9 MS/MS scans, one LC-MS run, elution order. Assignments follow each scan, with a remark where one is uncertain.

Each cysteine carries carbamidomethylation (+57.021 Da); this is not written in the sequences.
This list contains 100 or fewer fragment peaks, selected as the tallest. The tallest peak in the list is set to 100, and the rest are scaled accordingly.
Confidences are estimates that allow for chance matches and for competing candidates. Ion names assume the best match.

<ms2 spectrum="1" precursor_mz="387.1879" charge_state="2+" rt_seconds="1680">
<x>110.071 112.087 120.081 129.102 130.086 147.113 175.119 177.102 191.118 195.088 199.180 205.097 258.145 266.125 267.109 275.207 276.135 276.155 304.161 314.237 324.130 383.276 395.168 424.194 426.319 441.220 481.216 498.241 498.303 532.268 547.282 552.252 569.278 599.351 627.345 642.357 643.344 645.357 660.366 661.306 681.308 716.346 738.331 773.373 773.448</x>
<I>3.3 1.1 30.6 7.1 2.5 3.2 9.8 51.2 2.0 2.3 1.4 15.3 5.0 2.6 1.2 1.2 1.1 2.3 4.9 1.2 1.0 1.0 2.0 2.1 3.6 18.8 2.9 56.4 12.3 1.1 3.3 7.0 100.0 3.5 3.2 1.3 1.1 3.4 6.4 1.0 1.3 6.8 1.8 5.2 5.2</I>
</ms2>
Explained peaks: 569.278 is y5 | 498.241 is y4 | 177.102 is a2 | 120.081 is imm. F | 441.220 is y3 | 205.097 is b2 | 175.119 is y1 | 552.252 is y5-NH3 | 716.346 is y6 | 773.373 is precursor | 304.161 is y2 | 110.071 is imm. H | 481.216 is y4-NH3 | 266.125 is AGH internal | 195.088 is GH internal | 424.194 is y3-NH3 | 395.168 is AGHE internal | 267.109 is HE internal | 276.135 is b3 | 112.087 is imm. R-NH3 | 324.130 is GHE internal
Sequence: GFAGHER
Reliability: very strong

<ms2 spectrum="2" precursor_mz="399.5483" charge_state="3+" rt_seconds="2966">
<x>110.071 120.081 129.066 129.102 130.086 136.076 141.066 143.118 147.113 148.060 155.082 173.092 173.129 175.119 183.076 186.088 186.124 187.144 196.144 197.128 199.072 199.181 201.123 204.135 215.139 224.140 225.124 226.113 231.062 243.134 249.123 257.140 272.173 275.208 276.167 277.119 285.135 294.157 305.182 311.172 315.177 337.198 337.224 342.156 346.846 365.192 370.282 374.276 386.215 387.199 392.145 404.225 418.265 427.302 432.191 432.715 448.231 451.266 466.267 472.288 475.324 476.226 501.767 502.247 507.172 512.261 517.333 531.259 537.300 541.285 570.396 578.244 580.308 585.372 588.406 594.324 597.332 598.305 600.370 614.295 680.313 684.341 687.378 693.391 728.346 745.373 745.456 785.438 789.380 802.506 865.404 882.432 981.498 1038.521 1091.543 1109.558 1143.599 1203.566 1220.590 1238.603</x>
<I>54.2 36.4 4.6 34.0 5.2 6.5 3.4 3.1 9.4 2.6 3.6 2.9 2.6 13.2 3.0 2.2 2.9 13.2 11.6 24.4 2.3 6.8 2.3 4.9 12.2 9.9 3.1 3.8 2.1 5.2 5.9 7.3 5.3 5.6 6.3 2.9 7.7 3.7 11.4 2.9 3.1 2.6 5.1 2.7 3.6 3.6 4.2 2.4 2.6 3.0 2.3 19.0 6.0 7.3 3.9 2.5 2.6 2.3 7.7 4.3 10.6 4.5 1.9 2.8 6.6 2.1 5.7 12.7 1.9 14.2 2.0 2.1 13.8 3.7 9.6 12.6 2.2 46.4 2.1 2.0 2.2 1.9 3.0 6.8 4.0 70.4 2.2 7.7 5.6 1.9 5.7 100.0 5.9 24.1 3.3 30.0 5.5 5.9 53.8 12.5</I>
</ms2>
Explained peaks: 129.102 is y1-H2O | 531.259 is b5 | 305.182 is y3 | 147.113 is y1 | 418.265 is y4 | 517.333 is y5 | 130.086 is y1-NH3 | 204.135 is y2 | 432.191 is b4 | 186.124 is b2 | 201.123 is y4-NH3^2+ | 600.370 is y6-CH4SO | 614.295 is b6-CH4SO
Sequence: KGDMVM[Oxidation]VITGK with an M+2 precursor
Reliability: strong

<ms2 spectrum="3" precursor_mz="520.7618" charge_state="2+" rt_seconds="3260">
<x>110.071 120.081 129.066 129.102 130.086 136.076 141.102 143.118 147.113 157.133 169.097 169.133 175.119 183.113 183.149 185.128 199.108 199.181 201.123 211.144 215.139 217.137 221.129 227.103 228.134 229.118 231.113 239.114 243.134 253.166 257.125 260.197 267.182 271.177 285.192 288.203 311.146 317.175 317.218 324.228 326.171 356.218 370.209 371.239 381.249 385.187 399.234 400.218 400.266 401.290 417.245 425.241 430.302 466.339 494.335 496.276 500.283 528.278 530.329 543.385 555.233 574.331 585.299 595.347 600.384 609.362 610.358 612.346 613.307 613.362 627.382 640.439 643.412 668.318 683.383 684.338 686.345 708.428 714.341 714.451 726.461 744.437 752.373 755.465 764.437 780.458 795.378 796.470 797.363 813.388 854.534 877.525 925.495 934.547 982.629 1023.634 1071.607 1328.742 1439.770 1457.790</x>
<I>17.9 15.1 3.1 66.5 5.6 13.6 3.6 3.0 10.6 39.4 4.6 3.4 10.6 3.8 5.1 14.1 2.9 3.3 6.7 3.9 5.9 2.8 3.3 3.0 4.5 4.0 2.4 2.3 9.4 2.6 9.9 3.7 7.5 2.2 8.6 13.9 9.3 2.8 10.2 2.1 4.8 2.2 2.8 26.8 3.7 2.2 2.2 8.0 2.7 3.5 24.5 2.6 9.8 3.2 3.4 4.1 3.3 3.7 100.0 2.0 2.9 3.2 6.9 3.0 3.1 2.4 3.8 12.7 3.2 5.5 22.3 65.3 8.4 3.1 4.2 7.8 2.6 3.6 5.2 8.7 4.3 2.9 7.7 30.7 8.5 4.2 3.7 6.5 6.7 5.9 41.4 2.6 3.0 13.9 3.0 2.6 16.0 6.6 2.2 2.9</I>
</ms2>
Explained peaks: 110.071 is imm. H | 257.125 is y2 | 684.338 is y6 | 813.388 is y7 | 228.134 is b3 | 795.378 is y7-H2O | 613.307 is y5 | 129.066 is b2 | 370.209 is y3 | 239.114 is y2-H2O
Sequence: GAVEAGWITH
Reliability: moderate

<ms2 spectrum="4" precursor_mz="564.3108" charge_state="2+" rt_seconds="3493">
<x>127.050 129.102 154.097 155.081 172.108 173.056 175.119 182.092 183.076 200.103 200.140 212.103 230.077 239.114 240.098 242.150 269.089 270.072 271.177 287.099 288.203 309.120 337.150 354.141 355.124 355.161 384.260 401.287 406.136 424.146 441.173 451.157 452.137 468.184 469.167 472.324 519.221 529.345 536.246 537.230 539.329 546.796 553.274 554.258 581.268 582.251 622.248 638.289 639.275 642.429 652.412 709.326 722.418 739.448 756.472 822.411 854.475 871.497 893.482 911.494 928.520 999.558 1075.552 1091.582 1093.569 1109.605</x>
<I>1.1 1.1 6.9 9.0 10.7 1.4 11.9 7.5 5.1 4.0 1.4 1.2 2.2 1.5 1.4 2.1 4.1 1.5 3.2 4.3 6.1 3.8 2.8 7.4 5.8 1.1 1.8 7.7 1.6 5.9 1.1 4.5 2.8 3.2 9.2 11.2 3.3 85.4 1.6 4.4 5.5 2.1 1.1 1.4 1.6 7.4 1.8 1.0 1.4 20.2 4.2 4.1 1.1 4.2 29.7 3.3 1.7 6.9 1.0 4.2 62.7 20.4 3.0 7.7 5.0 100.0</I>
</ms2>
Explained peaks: 529.345 is y5 | 928.520 is y9 | 756.472 is y7 | 999.558 is y10 | 642.429 is y6 | 175.119 is y1 | 472.324 is y4 | 172.108 is a2 | 469.167 is b5-NH3 | 401.287 is y3 | 182.092 is b2-H2O | 582.251 is b6-NH3 | 354.141 is b4-H2O | 871.497 is y8 | 288.203 is y2 | 355.124 is b4-NH3 | 183.076 is b2-NH3 | 287.099 is GDN internal | 911.494 is y9-NH3 | 739.448 is y7-NH3 | 709.326 is b8-H2O | 200.103 is b2 | 822.411 is b9-H2O | 468.184 is b5-H2O | 271.177 is y2-NH3 | 230.077 is DN internal | 242.150 is IGA internal | 384.260 is y3-NH3 | 854.475 is y8-NH3 | 581.268 is b6-H2O | 239.114 is b3-H2O | 639.275 is b7-NH3 | 240.098 is b3-NH3 | 173.056 is GD internal | 638.289 is b7-H2O
Sequence: QAGDNIGALLR
Reliability: very strong

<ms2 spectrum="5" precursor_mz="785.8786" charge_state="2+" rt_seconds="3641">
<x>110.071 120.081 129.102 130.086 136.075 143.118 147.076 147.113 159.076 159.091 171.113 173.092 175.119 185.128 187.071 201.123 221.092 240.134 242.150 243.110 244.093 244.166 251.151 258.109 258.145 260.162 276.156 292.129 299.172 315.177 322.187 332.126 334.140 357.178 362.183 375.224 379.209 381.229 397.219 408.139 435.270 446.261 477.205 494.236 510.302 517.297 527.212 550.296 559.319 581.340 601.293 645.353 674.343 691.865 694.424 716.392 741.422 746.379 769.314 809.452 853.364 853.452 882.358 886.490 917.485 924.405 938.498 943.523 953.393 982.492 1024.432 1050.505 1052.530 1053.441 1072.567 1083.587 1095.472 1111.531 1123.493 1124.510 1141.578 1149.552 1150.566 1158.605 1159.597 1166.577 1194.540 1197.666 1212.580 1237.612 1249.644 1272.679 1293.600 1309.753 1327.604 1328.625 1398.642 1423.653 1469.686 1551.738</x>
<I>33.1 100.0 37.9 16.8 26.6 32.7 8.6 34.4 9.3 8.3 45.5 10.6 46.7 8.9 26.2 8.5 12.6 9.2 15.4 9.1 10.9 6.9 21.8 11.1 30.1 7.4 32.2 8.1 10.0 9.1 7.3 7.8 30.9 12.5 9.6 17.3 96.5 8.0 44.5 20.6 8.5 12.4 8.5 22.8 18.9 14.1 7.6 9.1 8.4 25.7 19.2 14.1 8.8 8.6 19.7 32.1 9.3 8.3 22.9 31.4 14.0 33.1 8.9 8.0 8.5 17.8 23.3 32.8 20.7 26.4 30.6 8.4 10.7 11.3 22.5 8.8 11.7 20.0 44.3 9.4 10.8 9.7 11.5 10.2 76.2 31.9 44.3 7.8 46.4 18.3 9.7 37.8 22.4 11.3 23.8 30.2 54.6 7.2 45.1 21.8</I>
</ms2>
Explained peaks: 120.081 is imm. F | 379.209 is y3-H2O | 397.219 is y3 | 110.071 is imm. H | 1166.577 is y10 | 809.452 is y7 | 334.140 is b3 | 187.071 is b2 | 581.340 is y5 | 938.498 is y8 | 694.424 is y6 | 510.302 is y4 | 1237.612 is y11 | 242.150 is y2-H2O | 1052.530 is y9 | 1149.552 is y10-NH3 | 159.076 is a2 | 147.076 is y1 | 435.270 is LALH internal | 260.162 is y2 | 322.187 is ALH internal
Sequence: GEFANNEDLALHLQ
Reliability: very strong

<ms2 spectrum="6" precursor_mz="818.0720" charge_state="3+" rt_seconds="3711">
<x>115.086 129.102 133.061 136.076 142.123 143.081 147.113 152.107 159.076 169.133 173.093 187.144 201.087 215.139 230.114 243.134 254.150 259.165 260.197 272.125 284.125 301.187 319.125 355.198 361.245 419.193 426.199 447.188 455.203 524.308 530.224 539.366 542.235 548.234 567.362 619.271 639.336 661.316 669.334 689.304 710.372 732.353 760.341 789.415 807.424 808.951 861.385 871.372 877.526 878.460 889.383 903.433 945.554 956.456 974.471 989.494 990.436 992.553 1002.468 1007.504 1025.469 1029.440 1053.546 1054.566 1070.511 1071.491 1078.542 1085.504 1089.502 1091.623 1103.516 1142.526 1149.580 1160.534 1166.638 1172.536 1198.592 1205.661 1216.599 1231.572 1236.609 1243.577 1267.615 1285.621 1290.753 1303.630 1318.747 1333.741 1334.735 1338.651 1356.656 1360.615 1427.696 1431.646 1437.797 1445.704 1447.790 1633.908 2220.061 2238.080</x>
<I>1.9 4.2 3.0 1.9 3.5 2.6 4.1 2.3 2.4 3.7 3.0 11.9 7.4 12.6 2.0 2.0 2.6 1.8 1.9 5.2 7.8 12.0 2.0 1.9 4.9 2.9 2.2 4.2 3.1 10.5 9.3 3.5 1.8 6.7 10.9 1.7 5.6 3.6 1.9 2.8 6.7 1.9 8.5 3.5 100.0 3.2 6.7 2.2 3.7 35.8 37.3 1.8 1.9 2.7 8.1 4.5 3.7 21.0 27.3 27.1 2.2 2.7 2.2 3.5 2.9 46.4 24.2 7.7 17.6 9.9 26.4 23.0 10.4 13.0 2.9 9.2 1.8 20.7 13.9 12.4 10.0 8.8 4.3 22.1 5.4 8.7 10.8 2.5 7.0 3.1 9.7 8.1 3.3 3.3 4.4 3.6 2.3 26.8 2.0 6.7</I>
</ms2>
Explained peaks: 807.424 is y7 | 878.460 is y8 | 1007.504 is y9 | 1103.516 is b10 | 1078.542 is y10 | 1285.621 is b12-H2O | 1216.599 is b11 | 215.139 is b2 | 187.144 is a2 | 524.308 is y4 | 1149.580 is y11 | 1236.609 is y12 | 1356.656 is b13-H2O | 1303.630 is b12 | 974.471 is b9 | 284.125 is PAD internal | 1085.504 is b10-H2O | 201.087 is AE internal | 548.234 is PADYT internal | 710.372 is y6 | 2238.080 is y21 | 639.336 is y5 | 272.125 is AAE internal | 361.245 is y3 | 989.494 is y9-H2O | 447.188 is PADY internal | 129.102 is y1-H2O | 147.113 is y1 | 1445.704 is b14 | 661.316 is PADYTI internal | 789.415 is y7-H2O | 1427.696 is b14-H2O | 455.203 is PGYH internal | 173.093 is AE-CO internal | 419.193 is TPGY internal | 689.304 is PGYHSF internal | 956.456 is b9-H2O | 143.081 is AA internal | 159.076 is SA internal | 230.114 is SAA internal | 243.134 is EL internal | 2220.061 is y21-H2O | 669.334 is b6 | 136.076 is imm. Y | 115.086 is AA-CO internal | 260.197 is y2 | 542.235 is PGYHS internal | 1198.592 is b11-H2O | 903.433 is b8
Sequence: LTPGYHSFAELSAAEAPADYTIK
Reliability: very strong

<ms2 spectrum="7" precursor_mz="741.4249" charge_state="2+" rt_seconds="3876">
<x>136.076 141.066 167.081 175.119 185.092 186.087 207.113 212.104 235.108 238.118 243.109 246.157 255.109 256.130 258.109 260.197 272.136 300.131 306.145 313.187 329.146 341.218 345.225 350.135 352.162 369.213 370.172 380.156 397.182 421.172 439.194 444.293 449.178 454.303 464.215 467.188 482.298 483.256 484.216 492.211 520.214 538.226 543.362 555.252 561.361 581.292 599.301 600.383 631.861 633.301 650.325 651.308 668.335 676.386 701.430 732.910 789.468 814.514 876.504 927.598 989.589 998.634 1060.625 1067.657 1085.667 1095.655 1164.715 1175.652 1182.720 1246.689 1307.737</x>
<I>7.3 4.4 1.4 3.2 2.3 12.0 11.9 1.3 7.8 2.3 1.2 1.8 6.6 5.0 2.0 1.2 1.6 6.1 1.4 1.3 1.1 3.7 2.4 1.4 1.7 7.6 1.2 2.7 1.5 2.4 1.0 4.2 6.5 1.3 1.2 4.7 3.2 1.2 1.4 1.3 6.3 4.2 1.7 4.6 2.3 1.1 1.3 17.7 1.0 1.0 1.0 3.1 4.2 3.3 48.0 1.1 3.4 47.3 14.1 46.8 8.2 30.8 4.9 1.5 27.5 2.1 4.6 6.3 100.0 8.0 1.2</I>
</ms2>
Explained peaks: 1182.720 is y12 | 701.430 is y7 | 814.514 is y8 | 927.598 is y9 | 998.634 is y10 | 1085.667 is y11 | 600.383 is y6 | 186.087 is b3 | 369.213 is PSAL internal | 300.131 is b4 | 256.130 is PSA internal | 467.188 is b6-NH3 | 555.252 is b7 | 1164.715 is y12-H2O | 538.226 is b7-NH3 | 668.335 is b8 | 444.293 is y4 | 482.298 is PSALI internal | 175.119 is y1 | 651.308 is b8-NH3 | 380.156 is b5-NH3 | 345.225 is y3 | 185.092 is PS internal | 238.118 is PSA-H2O internal | 246.157 is y2 | 543.362 is y5 | 272.136 is a4 | 1067.657 is y11-H2O | 397.182 is b5 | 484.216 is b6 | 167.081 is PS-H2O internal | 212.104 is NP internal | 243.109 is GAN internal | 1307.737 is b15 | 370.172 is ANPS internal | 732.910 is precursor-NH3^2+ | 650.325 is b8-H2O
Sequence: GGANPSALITGVVVAR
Reliability: very strong

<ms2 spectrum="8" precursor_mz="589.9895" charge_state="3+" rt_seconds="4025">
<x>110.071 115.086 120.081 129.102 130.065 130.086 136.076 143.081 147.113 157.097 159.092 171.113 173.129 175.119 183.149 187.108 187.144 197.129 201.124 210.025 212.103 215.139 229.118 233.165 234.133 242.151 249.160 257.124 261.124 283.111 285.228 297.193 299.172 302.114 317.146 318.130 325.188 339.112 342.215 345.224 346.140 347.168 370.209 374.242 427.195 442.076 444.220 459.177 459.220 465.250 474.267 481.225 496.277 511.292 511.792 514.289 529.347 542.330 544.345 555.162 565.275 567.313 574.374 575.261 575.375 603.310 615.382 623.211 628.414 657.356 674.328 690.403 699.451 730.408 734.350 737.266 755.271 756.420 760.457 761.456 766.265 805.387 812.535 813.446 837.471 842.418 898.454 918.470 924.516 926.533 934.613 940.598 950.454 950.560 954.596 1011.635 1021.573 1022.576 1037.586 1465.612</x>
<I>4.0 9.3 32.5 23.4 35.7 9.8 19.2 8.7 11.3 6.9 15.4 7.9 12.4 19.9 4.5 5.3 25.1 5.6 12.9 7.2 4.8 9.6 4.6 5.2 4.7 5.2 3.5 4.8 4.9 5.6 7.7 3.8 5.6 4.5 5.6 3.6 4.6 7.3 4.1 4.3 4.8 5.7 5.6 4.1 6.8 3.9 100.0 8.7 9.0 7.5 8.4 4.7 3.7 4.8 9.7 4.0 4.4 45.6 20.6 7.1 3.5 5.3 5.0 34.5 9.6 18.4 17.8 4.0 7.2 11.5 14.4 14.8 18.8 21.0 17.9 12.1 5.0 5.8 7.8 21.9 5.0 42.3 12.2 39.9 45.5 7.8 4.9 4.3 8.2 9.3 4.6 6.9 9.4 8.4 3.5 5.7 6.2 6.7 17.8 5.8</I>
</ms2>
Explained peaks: 542.330 is y5 | 813.446 is y8 | 187.144 is a2 | 129.102 is y1-H2O | 657.356 is y6 | 147.113 is y1 | 130.086 is y1-NH3 | 215.139 is b2 | 926.533 is y9 | 842.418 is b8 | 756.420 is y7 | 370.209 is y7-NH3^2+ | 197.129 is b2-H2O | 567.313 is b6-H2O | 374.242 is y3 | 514.289 is b5 | 496.277 is b5-H2O
Sequence: TIEGLAEQIGVDPANLK
Reliability: very strong

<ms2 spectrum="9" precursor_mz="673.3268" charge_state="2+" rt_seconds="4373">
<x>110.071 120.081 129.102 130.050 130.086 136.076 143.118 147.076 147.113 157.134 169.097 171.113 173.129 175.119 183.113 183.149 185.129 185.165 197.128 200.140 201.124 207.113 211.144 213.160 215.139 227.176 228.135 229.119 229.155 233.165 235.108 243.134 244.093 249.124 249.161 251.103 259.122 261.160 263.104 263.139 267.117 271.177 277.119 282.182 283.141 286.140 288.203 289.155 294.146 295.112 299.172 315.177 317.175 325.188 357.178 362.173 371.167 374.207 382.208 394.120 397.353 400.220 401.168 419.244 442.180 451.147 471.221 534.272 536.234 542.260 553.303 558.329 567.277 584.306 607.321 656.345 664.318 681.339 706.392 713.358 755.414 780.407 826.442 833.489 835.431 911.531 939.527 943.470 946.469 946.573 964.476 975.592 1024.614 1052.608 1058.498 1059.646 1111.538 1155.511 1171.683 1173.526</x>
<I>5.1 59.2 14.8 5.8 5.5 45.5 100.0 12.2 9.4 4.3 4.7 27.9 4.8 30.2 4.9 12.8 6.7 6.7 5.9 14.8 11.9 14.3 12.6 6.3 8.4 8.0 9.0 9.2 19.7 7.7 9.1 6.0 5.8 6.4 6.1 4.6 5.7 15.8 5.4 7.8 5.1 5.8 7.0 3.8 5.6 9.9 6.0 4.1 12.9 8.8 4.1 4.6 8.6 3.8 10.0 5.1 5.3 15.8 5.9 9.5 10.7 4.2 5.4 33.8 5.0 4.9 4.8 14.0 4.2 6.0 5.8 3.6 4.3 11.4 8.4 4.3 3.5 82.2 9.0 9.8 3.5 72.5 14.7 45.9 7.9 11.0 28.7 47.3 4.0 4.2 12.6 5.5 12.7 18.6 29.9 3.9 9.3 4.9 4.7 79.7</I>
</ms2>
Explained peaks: 120.081 is imm. F | 175.119 is y1 | 207.113 is a2 | 964.476 is y8 | 1111.538 is y9 | 235.108 is b2 | 706.392 is y6 | 607.321 is y5 | 835.431 is y7 | 946.469 is y8-H2O | 664.318 is precursor-H2O^2+
Sequence: SFFEEVVDFAR
Reliability: moderate

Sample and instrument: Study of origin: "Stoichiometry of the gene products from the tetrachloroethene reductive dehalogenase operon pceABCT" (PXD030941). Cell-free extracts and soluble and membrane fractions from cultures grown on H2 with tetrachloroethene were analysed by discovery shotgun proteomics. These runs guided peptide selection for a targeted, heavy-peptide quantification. The proteins had been digested by trypsin. Instrument of acquisition: Orbitrap Exploris 480.